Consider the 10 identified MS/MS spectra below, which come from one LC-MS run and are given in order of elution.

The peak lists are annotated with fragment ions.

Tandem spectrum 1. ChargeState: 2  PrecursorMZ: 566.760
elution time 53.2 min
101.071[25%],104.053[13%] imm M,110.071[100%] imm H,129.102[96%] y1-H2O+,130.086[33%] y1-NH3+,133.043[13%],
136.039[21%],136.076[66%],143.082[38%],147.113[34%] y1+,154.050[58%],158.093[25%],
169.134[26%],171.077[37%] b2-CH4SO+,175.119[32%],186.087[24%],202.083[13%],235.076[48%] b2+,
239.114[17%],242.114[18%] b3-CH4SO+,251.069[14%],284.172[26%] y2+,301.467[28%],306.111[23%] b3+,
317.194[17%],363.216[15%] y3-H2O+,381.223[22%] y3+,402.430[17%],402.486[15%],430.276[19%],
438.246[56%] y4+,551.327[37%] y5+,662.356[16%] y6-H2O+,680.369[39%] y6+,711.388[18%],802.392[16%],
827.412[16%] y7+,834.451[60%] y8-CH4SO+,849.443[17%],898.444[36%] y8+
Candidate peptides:
- SM[+15.9949]AM[+15.9949]ELGPHK, probability 99%
Chemical formula: C46H77N13O16S2
Bond coverage: 8 of 9
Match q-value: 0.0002

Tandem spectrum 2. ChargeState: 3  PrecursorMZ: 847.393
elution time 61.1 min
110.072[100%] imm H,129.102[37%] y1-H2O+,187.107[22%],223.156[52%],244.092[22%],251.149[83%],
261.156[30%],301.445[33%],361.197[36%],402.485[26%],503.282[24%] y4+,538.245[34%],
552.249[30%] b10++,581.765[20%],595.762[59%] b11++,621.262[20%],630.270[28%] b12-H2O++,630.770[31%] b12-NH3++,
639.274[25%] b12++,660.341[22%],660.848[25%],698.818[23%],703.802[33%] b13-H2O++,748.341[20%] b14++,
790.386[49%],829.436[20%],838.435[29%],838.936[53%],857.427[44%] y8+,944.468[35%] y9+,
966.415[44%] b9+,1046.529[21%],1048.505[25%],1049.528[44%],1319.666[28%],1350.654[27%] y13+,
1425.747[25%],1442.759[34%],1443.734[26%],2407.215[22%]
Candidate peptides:
- SRYDSNVSGHSSFATSPAADNIEK, probability 90%
Chemical formula: C106H162N32O41
Bond coverage: 8 of 23
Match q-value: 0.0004

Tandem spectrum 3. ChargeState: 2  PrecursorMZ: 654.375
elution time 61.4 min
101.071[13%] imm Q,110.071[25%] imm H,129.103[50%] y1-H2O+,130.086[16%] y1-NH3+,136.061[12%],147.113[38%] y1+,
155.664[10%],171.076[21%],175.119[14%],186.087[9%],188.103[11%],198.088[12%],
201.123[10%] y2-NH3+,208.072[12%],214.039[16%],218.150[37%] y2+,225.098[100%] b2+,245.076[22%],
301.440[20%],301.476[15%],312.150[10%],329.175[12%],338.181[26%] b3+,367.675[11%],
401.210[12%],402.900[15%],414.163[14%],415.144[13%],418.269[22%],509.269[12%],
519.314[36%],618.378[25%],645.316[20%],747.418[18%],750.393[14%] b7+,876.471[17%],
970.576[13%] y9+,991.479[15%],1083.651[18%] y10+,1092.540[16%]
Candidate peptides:
- SHIQGINLVQAK, probability 90%
Chemical formula: C57H98N18O17
Bond coverage: 5 of 11
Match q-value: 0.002
Protein: Large ribosomal subunit protein bL12m (A0A8D0SYT6)

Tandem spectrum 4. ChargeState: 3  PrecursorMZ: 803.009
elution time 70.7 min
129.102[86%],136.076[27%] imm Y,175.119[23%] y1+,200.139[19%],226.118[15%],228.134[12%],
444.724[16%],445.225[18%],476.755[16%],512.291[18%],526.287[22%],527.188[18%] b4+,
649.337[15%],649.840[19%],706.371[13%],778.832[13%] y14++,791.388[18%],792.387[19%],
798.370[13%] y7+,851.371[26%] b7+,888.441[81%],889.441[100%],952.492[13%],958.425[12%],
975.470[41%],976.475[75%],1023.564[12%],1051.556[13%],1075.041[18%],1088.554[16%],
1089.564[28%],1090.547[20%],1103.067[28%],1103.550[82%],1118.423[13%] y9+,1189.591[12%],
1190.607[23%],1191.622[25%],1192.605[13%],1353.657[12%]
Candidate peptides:
- HEEMPINPGVGQC[+57.0215]C[+57.0215]TSSYANR, probability 90%
Chemical formula: C97H151N31O35S3
Bond coverage: 5 of 20
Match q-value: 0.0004
Protein: Alpha-fetoprotein (AFP, Q8MJ76)

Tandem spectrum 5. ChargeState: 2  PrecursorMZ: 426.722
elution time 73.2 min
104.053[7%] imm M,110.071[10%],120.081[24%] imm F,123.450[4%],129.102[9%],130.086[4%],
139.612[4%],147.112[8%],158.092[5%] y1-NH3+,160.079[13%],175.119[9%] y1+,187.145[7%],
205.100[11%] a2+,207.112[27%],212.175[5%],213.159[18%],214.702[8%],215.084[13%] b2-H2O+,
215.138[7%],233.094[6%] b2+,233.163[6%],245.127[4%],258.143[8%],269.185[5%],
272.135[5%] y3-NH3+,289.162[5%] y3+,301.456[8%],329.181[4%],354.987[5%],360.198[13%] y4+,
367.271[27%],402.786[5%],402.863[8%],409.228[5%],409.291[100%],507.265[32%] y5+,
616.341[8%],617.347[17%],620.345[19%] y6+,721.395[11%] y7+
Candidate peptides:
- MTLFAGGR, probability 99%
Chemical formula: C37H61N11O10S
Bond coverage: 6 of 7
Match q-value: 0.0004

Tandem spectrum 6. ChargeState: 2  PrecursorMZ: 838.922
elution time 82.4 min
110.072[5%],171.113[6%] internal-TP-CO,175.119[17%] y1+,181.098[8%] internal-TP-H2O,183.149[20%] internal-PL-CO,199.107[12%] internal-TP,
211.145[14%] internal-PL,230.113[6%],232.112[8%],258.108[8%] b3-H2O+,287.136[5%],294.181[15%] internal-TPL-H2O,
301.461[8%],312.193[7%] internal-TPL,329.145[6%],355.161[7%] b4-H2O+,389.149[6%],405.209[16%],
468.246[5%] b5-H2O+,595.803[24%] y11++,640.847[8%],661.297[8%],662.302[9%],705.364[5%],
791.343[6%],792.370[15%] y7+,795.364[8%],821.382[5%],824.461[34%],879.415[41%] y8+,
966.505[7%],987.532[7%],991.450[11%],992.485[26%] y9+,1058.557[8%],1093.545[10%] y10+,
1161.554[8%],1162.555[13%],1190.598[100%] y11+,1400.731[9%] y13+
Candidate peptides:
- SSTPLPTISSSVENTR picked at isotope +1, probability 90%
Chemical formula: C69H118N20O28
Bond coverage: 7 of 15

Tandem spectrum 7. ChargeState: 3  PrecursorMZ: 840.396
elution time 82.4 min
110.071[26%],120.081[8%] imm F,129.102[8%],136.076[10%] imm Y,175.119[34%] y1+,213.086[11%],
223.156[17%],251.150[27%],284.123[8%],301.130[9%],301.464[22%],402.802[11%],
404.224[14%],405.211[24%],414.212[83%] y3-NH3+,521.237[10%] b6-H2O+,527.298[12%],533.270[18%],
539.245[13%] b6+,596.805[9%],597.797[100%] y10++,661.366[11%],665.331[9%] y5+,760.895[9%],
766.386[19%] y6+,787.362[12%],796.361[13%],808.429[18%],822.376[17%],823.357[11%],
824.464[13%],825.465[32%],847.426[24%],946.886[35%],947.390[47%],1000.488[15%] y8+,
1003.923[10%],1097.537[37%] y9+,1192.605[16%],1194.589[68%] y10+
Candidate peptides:
- SGPPEAPSTGTGSAQPPSFTYAQQR, probability 90%
Chemical formula: C108H163N31O39
Bond coverage: 7 of 24
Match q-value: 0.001

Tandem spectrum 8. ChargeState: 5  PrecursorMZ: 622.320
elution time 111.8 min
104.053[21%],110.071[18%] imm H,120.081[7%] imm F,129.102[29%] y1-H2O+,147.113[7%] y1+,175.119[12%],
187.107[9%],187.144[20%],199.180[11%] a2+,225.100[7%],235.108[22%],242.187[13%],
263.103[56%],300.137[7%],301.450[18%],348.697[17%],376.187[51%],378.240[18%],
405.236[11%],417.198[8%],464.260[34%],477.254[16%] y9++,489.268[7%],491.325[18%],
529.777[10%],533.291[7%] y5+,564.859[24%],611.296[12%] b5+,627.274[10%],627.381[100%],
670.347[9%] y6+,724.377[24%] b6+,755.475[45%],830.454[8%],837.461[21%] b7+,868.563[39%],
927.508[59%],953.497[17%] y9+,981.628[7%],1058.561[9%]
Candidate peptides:
- LLSHC[+57.0215]LLVTLAAHHPDDFNPSVHASLDK, probability 90%
Chemical formula: C138H215N39O41S
Bond coverage: 7 of 27
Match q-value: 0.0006

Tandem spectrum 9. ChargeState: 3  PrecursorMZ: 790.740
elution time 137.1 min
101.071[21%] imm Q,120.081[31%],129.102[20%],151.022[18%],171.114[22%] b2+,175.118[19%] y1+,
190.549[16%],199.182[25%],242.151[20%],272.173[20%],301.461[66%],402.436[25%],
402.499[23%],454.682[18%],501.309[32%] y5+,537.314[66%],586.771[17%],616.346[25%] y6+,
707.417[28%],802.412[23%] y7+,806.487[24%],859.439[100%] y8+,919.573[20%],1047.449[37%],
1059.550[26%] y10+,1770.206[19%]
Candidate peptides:
- VALQDAASGLQEQSLGWDALAAR, probability 90%
Chemical formula: C102H164N30O35
Bond coverage: 7 of 22
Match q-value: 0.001

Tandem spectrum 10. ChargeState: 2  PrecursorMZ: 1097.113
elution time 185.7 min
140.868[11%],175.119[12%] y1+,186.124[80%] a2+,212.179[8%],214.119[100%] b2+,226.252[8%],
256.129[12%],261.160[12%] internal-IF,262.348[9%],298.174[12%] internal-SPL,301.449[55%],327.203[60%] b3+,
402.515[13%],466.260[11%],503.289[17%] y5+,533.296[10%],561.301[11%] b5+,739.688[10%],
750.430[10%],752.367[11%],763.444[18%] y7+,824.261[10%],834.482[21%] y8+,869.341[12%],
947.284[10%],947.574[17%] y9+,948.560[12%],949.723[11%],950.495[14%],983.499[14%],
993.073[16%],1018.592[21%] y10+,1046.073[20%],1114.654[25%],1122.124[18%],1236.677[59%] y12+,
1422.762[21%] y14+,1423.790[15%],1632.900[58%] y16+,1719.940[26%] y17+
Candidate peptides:
- NVIFSPLSVSMALAFLSLGAR, probability 99%
Chemical formula: C101H165N25O27S
Bond coverage: 12 of 20
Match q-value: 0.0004

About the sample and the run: Taxonomy: Sus scrofa domesticus. The digestion used trypsin. Tandem mass spectra were obtained on Q Exactive HF by means of HCD fragmentation.